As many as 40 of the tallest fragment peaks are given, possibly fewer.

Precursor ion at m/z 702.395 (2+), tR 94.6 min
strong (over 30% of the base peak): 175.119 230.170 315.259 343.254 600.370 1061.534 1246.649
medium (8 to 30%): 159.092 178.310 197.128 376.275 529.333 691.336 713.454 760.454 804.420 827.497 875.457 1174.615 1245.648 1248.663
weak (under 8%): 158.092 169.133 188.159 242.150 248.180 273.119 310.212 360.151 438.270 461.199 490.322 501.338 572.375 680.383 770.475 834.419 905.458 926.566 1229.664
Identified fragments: y1 (175.119), y7 (691.336), y8 (804.420), y9 (875.457), y10 (1061.534), b1 (343.254), b2 (529.333), b3 (600.370), b4 (713.454), b5 (770.475), b6 (827.497), b7 (926.566), b10 (1229.664), y1-NH3 (158.092), y2-NH3 (273.119), y3-NH3 (360.151), y4-NH3 (461.199), a1 (315.259), a2 (501.338), a3 (572.375), internal ALG (242.150), immonium W (159.092), whole tag (230.170)
Assignment: (tmt)-IWALGGVTSDR
Certainty: high
Mods: a TMT 6/10/11-plex tag on the N-terminus
Molecular formula: C60[13C]4H103N16[15N]O18
Calculated monoisotopic mass: 1402.7772 Da
Share of listed intensity explained: 75%
From protein: Calcium-activated chloride channel regulator 1 (Clca1, Q9D7Z6)
Position in protein: 676-686
Observed mass: 1402.775 Da
Order taken from the database: T8-D10

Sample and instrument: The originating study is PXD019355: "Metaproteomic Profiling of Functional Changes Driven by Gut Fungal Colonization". The analysed material came from Mus musculus. Conditions of this sample: material: jejunal tissue. enzyme=trypsin. Spectra were recorded on Orbitrap Fusion Lumos using HCD fragmentation.